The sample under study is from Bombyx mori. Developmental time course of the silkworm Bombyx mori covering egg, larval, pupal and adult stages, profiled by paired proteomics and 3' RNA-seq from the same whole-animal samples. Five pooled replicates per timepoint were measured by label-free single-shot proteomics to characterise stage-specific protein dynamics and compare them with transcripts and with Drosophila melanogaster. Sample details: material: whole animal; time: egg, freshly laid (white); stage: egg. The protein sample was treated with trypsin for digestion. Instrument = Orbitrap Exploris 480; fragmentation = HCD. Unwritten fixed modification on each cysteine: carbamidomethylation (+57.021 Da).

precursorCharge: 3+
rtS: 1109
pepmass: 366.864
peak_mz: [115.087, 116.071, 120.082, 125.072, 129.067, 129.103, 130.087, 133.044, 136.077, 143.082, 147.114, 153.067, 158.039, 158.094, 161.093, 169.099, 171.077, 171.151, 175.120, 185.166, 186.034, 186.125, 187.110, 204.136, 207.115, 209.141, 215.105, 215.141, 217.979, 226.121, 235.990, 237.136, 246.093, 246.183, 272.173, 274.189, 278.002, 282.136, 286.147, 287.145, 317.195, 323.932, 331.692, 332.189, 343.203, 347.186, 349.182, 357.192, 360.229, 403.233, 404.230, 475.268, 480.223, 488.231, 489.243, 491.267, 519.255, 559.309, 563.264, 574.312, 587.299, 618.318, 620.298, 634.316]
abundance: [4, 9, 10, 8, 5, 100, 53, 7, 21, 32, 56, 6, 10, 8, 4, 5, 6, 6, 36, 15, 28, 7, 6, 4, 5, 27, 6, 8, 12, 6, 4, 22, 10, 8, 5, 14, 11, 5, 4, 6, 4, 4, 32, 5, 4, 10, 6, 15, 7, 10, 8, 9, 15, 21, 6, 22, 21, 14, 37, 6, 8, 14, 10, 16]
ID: HVQDKMNVK [almost certain, 99%]
PTMs: none
Molecular formula: C46H79N15O14S
Calculated monoisotopic mass: 1097.5652 Da
Bonds covered: 6 of 8
Protein: Egg-specific protein (693022, Q17219)
Organism: Bombyx mori
Measured neutral mass: 1097.570 Da
Fragment annotation:
ion	m/z
y1-18	129.103
y1	147.114
y1-17	130.087
a2	209.141
b2	237.136
y4	491.267
b4	480.223
b3-18	347.186
y2	246.183
y3	360.229
y3-17	343.203